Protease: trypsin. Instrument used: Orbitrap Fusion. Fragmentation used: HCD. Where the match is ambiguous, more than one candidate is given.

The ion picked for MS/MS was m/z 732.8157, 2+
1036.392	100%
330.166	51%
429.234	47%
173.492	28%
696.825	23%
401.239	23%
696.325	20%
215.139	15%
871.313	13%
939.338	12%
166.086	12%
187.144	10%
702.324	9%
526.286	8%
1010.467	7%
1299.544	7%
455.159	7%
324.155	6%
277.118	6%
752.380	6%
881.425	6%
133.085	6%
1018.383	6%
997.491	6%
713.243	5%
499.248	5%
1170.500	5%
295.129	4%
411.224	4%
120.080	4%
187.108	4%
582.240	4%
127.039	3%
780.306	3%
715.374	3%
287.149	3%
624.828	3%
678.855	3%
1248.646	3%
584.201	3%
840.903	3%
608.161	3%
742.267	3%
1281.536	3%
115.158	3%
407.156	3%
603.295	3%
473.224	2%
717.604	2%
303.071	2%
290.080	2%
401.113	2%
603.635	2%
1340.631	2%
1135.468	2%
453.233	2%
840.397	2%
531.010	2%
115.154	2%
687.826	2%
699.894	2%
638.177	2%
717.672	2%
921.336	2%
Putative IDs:
  TIDVPPEEEC[+57.0215]EF, almost certain
Mods: carbamidomethylation on C10; Mass error: +2.9 ppm; Bond coverage: 9 of 11; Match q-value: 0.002; Protein match: Trefoil factor 1 (TFF1, P04155); Residues: 73-84; Species: Homo sapiens; Observed mass: 1463.617 Da; Specificity: one end was not made by the enzyme; Residues the ladder does not order: T1-I2, P6-E7
Ion assignments: y1 = 166.086 | y2 = 295.129 | y3 = 455.159 | y4 = 584.201 | y5 = 713.243 | y7 = 939.338 | y8 = 1036.392 | y9 = 1135.468 | b2 = 215.139 | b3 = 330.166 | b4 = 429.234 | b5 = 526.286 | b7 = 752.380 | b8 = 881.425 | b9 = 1010.467 | b10 = 1170.500 | b11 = 1299.544 | y2-H2O = 277.118 | y7-H2O = 921.336 | y8-H2O = 1018.383 | b4-H2O = 411.224 | b11-H2O = 1281.536 | a2 = 187.144 | a4 = 401.239 | int(EC[+57.0215]) = 290.080 | int(PPE) = 324.155 | int(PPEEE) = 582.240 | int(PPEEEC[+57.0215]) = 742.267 | imm. F = 120.080